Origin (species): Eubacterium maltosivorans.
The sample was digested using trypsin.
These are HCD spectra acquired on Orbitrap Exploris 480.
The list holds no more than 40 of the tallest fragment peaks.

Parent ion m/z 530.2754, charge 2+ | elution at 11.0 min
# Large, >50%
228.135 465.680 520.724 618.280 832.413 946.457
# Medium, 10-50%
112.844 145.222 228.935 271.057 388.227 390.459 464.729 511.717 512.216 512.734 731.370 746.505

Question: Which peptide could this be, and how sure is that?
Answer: {"LNTLDDNVR": 0.99}

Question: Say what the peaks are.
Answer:
ion	m/z
b2	228.135
y3	388.227
y8-H2O++	464.729
y5	618.280
y6	731.370
y7	832.413
y8	946.457